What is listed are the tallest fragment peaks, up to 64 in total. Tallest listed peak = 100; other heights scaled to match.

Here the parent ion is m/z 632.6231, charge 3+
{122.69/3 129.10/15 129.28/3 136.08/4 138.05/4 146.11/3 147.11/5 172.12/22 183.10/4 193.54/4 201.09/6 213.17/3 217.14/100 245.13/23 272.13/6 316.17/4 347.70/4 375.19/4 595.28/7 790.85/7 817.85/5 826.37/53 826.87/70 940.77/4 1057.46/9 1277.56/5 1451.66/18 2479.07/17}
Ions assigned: 147.11 y_1+ +K; 375.19 y_3+ +NN; 595.28 y_5+ +GY; 1451.66 y_13+; 790.85 y_14++ +E; 826.37 y_15++ +A; 245.13 b_2+ +MI; 316.17 b_3+ +A; 129.10 y_1-H2O+; 817.85 y_15-NH3++; 217.14 a_2+; 201.09 int(AE); 272.13 int(AEA); 136.08 imm Y
Hits:
1. MIAEALNDRGDDGYNNK (confidence 90%)
Chemical formula: C77H122N24O30S; Calculated monoisotopic mass: 1894.8479 Da; Mass error: -0.2 ppm; Explained intensity: 62%; Bonds covered: 6 of 16; Measured neutral mass: 1894.847 Da

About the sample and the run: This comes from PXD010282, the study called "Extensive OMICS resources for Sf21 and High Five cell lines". Organisms in this study: Spodoptera frugiperda and Trichoplusia ni. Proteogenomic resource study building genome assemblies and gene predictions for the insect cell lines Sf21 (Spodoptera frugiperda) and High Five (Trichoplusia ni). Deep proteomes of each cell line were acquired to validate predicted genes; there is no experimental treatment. Experimental condition: strain: High Five; material: cells; extract: tryptic peptides, high pH reversed-phase prefractionated; method: MaxQuant Andromeda peak list, HCD FTMS. Enzyme: trypsin. The software merged each recognised isotope cluster into one peak at charge 1.